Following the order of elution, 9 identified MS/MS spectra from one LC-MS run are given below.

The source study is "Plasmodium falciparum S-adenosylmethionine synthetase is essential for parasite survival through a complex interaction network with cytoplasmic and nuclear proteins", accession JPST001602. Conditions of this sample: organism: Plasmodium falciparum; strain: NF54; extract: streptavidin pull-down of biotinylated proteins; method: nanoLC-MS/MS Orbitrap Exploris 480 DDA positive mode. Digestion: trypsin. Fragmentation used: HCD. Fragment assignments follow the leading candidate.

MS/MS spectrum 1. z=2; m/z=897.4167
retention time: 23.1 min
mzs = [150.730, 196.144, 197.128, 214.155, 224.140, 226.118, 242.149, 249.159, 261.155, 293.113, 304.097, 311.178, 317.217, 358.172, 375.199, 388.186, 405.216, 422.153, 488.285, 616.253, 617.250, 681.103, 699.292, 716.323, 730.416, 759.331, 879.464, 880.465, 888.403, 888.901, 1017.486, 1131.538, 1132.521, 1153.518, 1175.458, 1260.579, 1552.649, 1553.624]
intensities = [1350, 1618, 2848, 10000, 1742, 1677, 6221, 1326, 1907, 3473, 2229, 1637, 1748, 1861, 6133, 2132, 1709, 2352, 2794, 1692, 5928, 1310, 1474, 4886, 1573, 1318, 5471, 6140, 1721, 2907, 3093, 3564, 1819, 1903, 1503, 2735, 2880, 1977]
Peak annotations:
261.155,y2
375.199,y3
488.285,y4
730.416,y6
1017.486,y9
1131.538,y10
1260.579,y11
1552.649,y13
242.149,b2
405.216,b3
358.172,y3-NH3
224.140,b2-H2O
388.186,b3-NH3
759.331,b6-H2O
1175.458,b10-H2O
214.155,a2
888.403,p-H2O^2
888.901,p-NH3^2
293.113,internal-YE
Ranked matches: {"QIYEENGDDELINNK": "99%"}

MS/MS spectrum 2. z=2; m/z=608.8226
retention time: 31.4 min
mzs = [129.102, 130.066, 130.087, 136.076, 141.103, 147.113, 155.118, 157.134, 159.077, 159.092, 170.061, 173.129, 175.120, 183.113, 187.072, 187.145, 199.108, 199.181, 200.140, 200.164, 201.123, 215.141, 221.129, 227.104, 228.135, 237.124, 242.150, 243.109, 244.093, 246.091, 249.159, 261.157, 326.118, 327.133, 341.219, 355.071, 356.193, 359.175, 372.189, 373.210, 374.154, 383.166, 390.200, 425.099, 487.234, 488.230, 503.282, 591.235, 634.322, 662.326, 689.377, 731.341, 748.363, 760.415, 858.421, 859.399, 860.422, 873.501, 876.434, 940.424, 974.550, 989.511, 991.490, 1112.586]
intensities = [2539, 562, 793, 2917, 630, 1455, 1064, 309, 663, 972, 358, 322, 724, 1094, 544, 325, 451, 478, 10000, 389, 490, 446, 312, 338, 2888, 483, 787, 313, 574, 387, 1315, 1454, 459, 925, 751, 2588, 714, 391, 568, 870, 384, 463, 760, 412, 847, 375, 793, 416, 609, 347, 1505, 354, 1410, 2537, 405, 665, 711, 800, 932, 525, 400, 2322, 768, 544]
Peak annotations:
147.113,y1
261.157,y2
390.200,y3
503.282,y4
634.322,y5
748.363,y6
876.434,y7
989.511,y8
228.135,b2
341.219,b3
129.102,y1-H2O
130.087,y1-NH3
372.189,y3-H2O
731.341,y6-NH3
858.421,y7-H2O
859.399,y7-NH3
200.140,a2
242.150,internal-LQ
243.109,internal-QN
244.093,internal-EN
246.091,internal-NM
356.193,internal-LQN
359.175,internal-NMI
487.234,internal-LQNM
Ranked matches: {"NILQNMIENK": "99%"}

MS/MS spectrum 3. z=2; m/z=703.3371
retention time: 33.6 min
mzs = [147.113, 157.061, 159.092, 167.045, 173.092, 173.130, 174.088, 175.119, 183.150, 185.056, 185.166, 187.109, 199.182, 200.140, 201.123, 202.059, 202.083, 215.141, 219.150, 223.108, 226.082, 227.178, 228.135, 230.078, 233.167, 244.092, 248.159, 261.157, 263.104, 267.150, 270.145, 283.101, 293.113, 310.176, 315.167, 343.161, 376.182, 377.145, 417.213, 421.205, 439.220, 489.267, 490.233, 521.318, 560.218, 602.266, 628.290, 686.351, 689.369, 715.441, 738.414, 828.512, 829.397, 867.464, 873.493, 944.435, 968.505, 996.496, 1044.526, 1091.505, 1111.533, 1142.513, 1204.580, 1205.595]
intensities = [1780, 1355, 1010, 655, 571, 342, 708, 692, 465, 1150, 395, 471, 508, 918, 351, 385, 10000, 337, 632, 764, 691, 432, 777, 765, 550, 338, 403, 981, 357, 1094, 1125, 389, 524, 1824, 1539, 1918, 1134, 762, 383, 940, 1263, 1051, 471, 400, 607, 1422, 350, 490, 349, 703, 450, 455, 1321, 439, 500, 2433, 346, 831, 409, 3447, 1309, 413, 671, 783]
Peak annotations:
147.113,y1
310.176,y2
439.220,y3
944.435,y7
1091.505,y8
1204.580,y9
202.083,b2
315.167,b3
421.205,y3-H2O
185.056,b2-NH3
174.088,a2
200.140,internal-NI-CO
228.135,internal-NI
230.078,internal-DN
263.104,internal-FD
293.113,internal-YE
343.161,internal-DNL
377.145,internal-FDN
490.233,internal-NIFD
Ranked matches: {"SNIFDNLYEYK": "99%"}

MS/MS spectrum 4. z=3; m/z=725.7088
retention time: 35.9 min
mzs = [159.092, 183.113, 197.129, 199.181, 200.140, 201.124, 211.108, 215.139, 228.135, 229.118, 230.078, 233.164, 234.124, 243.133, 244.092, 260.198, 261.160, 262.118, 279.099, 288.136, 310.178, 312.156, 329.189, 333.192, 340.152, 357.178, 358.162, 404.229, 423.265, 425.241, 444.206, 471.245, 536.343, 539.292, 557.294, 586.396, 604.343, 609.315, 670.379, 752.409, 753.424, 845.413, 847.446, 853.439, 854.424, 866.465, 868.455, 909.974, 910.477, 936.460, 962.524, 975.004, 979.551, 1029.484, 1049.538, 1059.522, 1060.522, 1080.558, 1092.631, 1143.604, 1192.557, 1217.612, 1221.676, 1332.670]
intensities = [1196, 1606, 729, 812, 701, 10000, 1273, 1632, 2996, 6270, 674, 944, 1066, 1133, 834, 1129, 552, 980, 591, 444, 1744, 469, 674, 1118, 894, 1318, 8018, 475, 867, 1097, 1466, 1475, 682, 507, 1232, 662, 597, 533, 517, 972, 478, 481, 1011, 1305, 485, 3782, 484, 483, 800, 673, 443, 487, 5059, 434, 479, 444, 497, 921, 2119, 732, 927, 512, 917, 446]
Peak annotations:
260.198,y2
586.396,y5
1080.558,y9
1217.612,y10
609.315,y10^2
853.439,y14^2
909.974,y15^2
228.135,b2
357.178,b3
211.108,b2-NH3
340.152,b3-NH3
200.140,a2
910.477,y15^2 13C
Ranked matches: {"LNELFNLNHSEYDVNLLK": "90%"}
Likely interfering peptide: DLEIINSELIYK, 2+, precursor 725.40. Ions: b2 229.118, y2 310.178, b3 358.162, b4 471.245, y4 536.343, y7 866.465, y8 979.551, y9 1092.631, y10 1221.676

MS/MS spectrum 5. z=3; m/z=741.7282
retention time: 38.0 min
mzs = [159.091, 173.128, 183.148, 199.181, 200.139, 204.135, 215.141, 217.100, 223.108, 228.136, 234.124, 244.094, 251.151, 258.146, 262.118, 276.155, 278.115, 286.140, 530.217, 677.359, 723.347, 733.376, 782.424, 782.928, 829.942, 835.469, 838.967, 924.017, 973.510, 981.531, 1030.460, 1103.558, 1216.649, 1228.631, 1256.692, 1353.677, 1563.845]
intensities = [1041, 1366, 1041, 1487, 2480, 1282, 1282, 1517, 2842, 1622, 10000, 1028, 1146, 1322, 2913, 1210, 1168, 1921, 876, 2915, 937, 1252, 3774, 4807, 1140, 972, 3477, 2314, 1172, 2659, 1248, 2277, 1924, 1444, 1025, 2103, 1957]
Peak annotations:
276.155,y2
1103.558,y9
1216.649,y10
677.359,y11^2
1563.845,y13
782.424,y13^2
838.967,y14^2
924.017,y16^2
981.531,y17^2
262.118,b2
258.146,y2-H2O
530.217,b5-NH3
234.124,a2
200.139,internal-IN-CO
228.136,internal-IN
244.094,internal-NE
251.151,internal-IH
286.140,internal-DGI
782.928,y13^2 13C
Ranked matches: {"NFDGILPIHIDIDKINEEK": "90%"}

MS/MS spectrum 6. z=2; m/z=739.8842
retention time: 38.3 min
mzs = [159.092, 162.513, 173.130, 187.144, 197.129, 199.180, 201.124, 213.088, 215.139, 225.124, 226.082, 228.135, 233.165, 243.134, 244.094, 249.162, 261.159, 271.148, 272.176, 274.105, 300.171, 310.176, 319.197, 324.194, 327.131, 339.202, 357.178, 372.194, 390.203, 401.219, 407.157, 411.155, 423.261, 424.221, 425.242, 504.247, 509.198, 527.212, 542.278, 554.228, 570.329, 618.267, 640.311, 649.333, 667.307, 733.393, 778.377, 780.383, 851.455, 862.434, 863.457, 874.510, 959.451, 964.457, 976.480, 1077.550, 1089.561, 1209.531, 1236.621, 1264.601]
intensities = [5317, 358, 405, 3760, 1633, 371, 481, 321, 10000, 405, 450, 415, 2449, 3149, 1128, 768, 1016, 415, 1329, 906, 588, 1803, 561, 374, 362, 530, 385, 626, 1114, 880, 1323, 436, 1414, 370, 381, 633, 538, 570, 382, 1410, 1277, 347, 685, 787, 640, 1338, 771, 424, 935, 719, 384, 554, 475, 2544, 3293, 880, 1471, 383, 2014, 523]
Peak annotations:
310.176,y2
423.261,y3
570.329,y4
733.393,y5
862.434,y6
976.480,y7
1089.561,y8
1236.621,y9
243.134,b2
390.203,b3
959.451,y7-NH3
225.124,b2-H2O
372.194,b3-H2O
215.139,a2
226.082,internal-NE-H2O
228.135,internal-IN
233.165,internal-IF-CO
244.094,internal-NE
261.159,internal-IF
357.178,internal-INE
407.157,internal-NEY
424.221,internal-YFI
504.247,internal-FINE
554.228,internal-NEYF
Ranked matches: {"EIFINEYFIYK": "99%"}

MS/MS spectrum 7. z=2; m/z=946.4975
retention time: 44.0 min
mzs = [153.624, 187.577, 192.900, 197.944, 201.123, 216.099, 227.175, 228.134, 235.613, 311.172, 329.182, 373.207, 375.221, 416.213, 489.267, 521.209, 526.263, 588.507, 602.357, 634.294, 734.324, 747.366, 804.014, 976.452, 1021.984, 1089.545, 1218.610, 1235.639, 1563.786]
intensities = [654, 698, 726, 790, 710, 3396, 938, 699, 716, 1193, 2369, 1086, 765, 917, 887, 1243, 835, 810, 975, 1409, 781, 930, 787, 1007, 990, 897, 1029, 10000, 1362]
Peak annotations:
375.221,y3
489.267,y4
602.357,y5
1235.639,y10
1563.786,y13
216.099,b2
329.182,b3
416.213,b4
1218.610,y10-NH3
311.172,b3-H2O
526.263,b5-H2O
201.123,internal-LS
227.175,internal-IL
228.134,internal-LN
521.209,internal-PYME
634.294,internal-PYMEI
Ranked matches: {"NTLSQIPYMEILNDIK": "90%"}

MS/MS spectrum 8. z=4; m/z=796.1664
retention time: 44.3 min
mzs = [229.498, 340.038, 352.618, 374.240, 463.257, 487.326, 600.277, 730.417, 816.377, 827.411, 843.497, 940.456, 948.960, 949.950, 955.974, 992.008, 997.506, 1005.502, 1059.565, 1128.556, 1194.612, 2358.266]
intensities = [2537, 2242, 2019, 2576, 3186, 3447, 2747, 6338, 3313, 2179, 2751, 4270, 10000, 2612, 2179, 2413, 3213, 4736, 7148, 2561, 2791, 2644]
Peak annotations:
374.240,y3
487.326,y4
730.417,y6
843.497,y7
1059.565,y9
816.377,b7
948.960,b17^2
1005.502,b18^2
940.456,b17-NH3^2
Ranked matches: {"EKDSEINIGVGEFHINNIISELNEINIK": "90%"}

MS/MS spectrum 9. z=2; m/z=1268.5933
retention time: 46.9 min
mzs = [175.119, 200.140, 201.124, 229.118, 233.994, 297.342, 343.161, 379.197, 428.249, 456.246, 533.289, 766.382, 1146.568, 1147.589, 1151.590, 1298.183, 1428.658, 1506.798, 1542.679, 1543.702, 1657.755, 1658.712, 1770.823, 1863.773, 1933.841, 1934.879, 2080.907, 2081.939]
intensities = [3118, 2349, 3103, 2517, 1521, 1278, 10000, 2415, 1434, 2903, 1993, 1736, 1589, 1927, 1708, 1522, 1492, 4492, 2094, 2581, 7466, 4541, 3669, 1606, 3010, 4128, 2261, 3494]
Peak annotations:
175.119,y1
533.289,y4
1542.679,y12
1657.755,y13
1770.823,y14
1933.841,y15
2080.907,y16
229.118,b2
343.161,b3
456.246,b4
766.382,b6
201.124,a2
428.249,a4
Ranked matches: {"DINIFYIDDNYNENLFNMIR": "90%"}